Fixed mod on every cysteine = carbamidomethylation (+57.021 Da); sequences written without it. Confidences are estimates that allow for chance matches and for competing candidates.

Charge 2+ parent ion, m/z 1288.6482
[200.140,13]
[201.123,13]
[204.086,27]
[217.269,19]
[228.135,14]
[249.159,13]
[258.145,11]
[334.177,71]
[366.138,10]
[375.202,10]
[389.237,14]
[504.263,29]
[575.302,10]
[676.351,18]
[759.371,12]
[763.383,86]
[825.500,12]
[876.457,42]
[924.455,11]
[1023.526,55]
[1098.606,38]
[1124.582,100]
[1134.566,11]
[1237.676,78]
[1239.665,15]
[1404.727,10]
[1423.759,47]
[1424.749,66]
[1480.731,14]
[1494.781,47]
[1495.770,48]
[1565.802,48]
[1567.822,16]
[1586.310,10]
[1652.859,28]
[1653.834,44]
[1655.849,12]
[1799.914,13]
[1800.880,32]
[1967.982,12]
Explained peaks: LS internal at 201.12, y2-H2O at 258.15, b3 at 334.18, y3 at 389.24, y4 at 504.26, y5 at 575.30, y6 at 676.35, b7-H2O at 759.37, y7 at 763.38, y8 at 876.46, b8 at 924.46, y9 at 1023.53, y10 at 1124.58, y11 at 1237.68, y12 at 1423.76, y13 at 1494.78, y14 at 1565.80, y15 at 1652.86, y16 at 1799.91
Peptide call: GIYLSDQFSAAWLTFISTADLEK
Certainty: 0.99
Elemental formula: C120H178N26O37
Precursor mass error: -1.1 ppm
Residues the ladder does not order: G1-Y3, L4-Q7, L21-K23

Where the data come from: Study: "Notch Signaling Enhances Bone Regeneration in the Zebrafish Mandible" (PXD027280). Sample organism: Danio rerio. Recorded for this sample: material: regenerating mandible tissue. Enzyme used for proteolysis: trypsin. Analysis was carried out on Q Exactive HF. Peaks come from MaxQuant's processed lists, in which most multiply charged fragments are given as 1+.